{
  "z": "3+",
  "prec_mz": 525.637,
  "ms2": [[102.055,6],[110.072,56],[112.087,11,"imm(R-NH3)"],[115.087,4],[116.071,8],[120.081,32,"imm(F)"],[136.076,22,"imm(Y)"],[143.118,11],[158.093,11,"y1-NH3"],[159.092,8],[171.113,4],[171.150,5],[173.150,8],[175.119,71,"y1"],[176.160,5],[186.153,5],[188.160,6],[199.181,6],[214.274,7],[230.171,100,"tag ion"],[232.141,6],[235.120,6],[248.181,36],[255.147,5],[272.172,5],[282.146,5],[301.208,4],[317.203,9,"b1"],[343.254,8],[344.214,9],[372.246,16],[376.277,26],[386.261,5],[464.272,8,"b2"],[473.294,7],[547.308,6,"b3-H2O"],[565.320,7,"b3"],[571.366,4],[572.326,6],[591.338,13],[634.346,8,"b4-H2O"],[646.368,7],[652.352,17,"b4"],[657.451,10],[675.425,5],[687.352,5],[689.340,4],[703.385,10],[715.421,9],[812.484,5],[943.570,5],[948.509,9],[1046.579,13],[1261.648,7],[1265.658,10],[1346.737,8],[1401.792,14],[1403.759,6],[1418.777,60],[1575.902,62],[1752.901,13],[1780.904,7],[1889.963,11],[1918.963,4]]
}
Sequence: (+229.16)-SFTSLYK(+229.16)DR 98%
Chemical formula: C66[13C]8H117N15[15N]2O20; Calculated monoisotopic mass: 1573.8870 Da; From protein: Centrosomal protein of 170 kDa (CEP170, Q5SW79); Location: 958-966; Species: Homo sapiens; Measured neutral mass: 1573.889 Da; Order taken from the database: L5-D8

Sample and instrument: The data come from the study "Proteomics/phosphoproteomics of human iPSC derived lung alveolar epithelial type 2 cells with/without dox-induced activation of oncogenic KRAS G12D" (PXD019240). This one is from Homo sapiens. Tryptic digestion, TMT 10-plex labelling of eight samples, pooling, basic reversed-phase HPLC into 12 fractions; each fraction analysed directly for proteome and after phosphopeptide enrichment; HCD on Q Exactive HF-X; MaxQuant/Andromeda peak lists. Experimental condition: strain: iPSC line with NKX2-1 GFP and SFTPC tdTomato reporters; material: iPSC-derived alveolar epithelial type 2 cells; genotype: doxycycline-inducible KRAS G12D in AAVS1; extract: whole proteome; tmt mix: doxycycline vs vehicle. Cleaved with trypsin. Measurements were performed with Q Exactive HF-X as the instrument. Where isotope peaks gave a fragment's charge, it was converted to its singly charged m/z.